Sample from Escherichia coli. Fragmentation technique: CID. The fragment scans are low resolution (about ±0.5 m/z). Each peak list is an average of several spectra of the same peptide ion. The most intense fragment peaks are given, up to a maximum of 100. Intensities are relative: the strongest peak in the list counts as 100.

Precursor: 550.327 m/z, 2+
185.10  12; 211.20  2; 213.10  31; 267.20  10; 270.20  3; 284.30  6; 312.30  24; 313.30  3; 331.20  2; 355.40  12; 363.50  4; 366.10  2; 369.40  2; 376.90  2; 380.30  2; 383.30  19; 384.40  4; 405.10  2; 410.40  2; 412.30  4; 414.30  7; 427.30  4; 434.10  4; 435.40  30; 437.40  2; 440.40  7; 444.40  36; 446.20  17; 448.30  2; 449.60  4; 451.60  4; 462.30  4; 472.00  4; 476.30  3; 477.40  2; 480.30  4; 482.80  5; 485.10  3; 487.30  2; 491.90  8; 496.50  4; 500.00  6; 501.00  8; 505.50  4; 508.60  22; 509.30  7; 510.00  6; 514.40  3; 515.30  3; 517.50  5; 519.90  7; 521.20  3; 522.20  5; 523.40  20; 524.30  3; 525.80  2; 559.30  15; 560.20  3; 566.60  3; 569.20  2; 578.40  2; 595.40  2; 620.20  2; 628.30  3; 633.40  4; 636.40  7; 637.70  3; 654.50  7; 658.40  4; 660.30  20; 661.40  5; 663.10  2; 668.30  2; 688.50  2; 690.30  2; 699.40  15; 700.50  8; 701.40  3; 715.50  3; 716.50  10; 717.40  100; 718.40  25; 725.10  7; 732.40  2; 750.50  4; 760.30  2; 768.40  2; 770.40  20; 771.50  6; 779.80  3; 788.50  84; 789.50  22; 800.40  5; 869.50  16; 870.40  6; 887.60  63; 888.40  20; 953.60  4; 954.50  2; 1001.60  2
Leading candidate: VLVAGTLNNAK (prob. 99%)
Modified residues: none | Elemental formula: C48H86N14O15 | Share of listed intensity explained: 71% | Source protein: Putrescine aminotransferase (patA, P42588) | Organism: Escherichia coli
Fragment assignments: 717.40 -> y7, 788.50 -> y8, 887.60 -> y9, 444.40 -> y9^2+, 213.10 -> b2, 435.40 -> y9-18^2+, 718.40 -> y7 13C, 312.30 -> b3, 789.50 -> y8 13C, 888.40 -> y9 13C, 523.40 -> b6-18, 660.30 -> y6, 770.40 -> y8-18, 383.30 -> b4, 446.20 -> y4, 869.50 -> y9-18, 559.30 -> y5, 699.40 -> y7-18, 355.40 -> a4, 185.10 -> a2, 636.40 -> b7-18, 654.50 -> b7, 440.40 -> b5, 284.30 -> a3, 661.40 -> y6 13C, 953.60 -> b10, 384.40 -> b4 13C, 750.50 -> b8-18, 524.30 -> b6-18 13C, 560.20 -> y5 13C, 768.40 -> b8, 954.50 -> b10 13C